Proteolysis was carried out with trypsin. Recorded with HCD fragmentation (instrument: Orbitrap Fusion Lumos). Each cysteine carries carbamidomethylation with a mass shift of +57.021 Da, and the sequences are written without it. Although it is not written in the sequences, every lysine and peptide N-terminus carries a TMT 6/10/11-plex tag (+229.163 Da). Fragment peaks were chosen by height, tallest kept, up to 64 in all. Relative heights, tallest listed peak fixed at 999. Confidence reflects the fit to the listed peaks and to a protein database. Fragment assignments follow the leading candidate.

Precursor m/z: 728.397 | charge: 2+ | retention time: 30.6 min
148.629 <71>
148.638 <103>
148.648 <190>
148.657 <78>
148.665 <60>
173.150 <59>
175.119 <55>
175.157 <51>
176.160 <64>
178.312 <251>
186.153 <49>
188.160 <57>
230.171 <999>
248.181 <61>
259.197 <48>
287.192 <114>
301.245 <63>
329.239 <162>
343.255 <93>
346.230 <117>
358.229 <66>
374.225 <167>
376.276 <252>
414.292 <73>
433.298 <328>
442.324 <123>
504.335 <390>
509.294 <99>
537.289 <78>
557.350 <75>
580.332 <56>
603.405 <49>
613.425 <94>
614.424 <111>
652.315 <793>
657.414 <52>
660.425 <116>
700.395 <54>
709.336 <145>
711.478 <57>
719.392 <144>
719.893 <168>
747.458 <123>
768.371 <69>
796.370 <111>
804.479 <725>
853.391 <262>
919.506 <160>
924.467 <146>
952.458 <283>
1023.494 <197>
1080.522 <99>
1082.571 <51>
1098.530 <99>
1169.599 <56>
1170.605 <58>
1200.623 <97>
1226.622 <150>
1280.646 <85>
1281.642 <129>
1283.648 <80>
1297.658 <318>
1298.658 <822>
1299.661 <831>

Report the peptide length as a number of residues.
It has 11 residues.

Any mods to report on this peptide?
No modification to report.

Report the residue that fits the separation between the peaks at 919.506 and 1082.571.
Delta = 163.065; match: tyrosine (Y) (residue mass 163.063).

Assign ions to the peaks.
376.276: y1, 433.298: y2, 504.335: y3, 603.405: y4, 660.425: y5, 747.458: y6, 804.479: y7, 919.506: y8, 1082.571: y9, 1169.599: y10, 287.192: b1, 374.225: b2, 537.289: b3, 652.315: b4, 709.336: b5, 796.370: b6, 853.391: b7, 952.458: b8, 1023.494: b9, 1080.522: b10, 259.197: a1, 346.230: a2, 509.294: a3, 768.371: a6, 924.467: a8, 719.392: precursor-H2O^2, 230.171: whole tag, 719.893: precursor-H2O^2+i, 1170.605: y10+i

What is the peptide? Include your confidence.
GSYDGSGVAGK 0.99

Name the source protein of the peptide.
Brefeldin A-inhibited guanine nucleotide-exchange protein 3 (BIG3, Q9LPC5), residues 1026 to 1036 (shared; other genes: 2).